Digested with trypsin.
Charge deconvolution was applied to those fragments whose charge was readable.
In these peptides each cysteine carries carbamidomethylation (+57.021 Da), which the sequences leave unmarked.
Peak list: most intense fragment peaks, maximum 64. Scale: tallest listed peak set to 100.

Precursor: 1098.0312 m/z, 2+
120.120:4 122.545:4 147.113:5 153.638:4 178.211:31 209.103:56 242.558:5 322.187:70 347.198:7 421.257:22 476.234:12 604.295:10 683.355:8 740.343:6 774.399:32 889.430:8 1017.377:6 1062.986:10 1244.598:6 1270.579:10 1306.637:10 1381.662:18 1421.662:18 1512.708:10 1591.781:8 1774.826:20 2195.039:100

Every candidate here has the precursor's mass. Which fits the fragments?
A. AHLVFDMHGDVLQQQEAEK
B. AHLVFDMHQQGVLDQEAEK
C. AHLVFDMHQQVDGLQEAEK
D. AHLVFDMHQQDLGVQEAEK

C

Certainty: very strong
Interpreted peaks: 147.113 = y1; 209.103 = b2; 322.187 = b3; 347.198 = y3; 421.257 = b4; 476.234 = y4; 604.295 = y5; 683.355 = b6; 774.399 = y7; 889.430 = y8; 1244.598 = y11; 1306.637 = b11; 1381.662 = y12; 1421.662 = b12; 1512.708 = y13; 1591.781 = b14; 1774.826 = y15